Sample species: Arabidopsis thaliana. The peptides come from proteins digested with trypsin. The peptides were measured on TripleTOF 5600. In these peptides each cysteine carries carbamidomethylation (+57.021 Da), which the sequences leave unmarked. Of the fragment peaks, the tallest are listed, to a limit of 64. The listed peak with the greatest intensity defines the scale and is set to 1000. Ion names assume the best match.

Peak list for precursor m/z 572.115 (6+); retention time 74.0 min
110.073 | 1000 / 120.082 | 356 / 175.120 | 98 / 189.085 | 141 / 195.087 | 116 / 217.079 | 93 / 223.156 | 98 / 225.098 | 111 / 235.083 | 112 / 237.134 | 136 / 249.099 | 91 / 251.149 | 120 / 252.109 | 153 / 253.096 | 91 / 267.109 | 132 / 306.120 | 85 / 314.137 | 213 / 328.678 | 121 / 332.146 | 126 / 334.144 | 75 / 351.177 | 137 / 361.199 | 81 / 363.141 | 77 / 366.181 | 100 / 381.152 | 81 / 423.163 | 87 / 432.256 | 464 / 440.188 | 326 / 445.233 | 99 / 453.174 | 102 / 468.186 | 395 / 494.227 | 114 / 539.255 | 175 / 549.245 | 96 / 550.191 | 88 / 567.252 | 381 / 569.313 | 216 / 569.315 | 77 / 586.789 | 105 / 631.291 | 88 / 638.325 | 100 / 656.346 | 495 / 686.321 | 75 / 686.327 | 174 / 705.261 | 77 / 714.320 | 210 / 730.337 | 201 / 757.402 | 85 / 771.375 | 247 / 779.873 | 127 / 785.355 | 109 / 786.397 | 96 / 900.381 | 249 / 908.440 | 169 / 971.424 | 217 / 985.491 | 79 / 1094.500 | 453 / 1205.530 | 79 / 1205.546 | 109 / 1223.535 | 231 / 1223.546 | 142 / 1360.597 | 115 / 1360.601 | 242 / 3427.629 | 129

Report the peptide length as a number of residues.
31 residues in total.

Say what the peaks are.
175.120 y(1) +R, 432.256 y(4) +GSI, 569.315 y(5) +H, 656.346 y(6) +S, 328.678 y(6)++, 771.375 y(7) +D, 908.440 y(8) +H, 1094.500 y(10) +GE, 1223.535 y(11) +E, 1360.597 y(12) +H, 730.337 y(13)++ +V, 779.873 y(14)++ +V, 217.079 b(2) +SE, 468.186 b(4) +NH, 567.252 b(5) +V, 714.320 b(6) +F, 785.355 b(7) +A, 900.381 b(8) +D, 971.424 b(9) +A, 1205.530 y(11)-H2O, 549.245 b(5)-H2O, 631.291 b(12)-NH3++, 189.085 a(2), 440.188 a(4), 539.255 a(5), 686.327 parent^5, 3427.629 parent, 195.087 internal-GH, 223.156 internal-HI-CO, 225.098 internal-SH, 237.134 internal-HV, 249.099 internal-HE-H2O, 251.149 internal-HI, 252.109 internal-NH, 253.096 internal-HD, 267.109 internal-HE, 332.146 internal-GHH, 351.177 internal-NHV, 363.141 internal-ENH-H2O, 381.152 internal-ENH, 445.233 internal-IGHH, 453.174 internal-HEGE, 110.073 immonium H, 120.082 immonium F

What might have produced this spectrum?
SENHVFADAIGHHIQNVVVHEGEHDSHGSIR [0.90]